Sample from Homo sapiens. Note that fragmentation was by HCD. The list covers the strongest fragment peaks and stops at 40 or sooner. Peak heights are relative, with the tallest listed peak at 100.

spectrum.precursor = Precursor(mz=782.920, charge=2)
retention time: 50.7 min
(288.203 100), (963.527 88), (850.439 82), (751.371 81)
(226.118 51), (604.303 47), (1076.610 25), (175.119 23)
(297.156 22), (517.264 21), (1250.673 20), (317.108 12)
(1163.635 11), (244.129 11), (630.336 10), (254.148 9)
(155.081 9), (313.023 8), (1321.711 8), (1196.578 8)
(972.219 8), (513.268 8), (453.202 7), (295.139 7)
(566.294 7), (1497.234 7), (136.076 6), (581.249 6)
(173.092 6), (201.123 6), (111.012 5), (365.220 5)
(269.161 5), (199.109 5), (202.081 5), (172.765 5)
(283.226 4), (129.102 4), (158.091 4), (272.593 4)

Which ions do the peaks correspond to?
175.119 [y(1)], 288.203 [y(2)], 604.303 [y(5)], 751.371 [y(6)], 850.439 [y(7)], 963.527 [y(8)], 1076.610 [y(9)], 1163.635 [y(10)], 1250.673 [y(11)], 1321.711 [y(12)], 244.129 [b(3)], 158.091 [y(1)-NH3], 226.118 [b(3)-H2O], 297.156 [b(4)-H2O], 155.081 [int. AT-H2O], 173.092 [int. AT], 201.123 [int. SL], 202.081 [int. SN], 317.108 [int. SND]

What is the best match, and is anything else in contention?
AATASSLLVFSNDLR
Confidence: confident

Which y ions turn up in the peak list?
y1, y2, y5, y6, y7, y8, y9, y10, y11 and y12.

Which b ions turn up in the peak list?
b3.

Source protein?
Ret finger protein-like 4B (RFPL4B, Q6ZWI9), residues 101 to 115.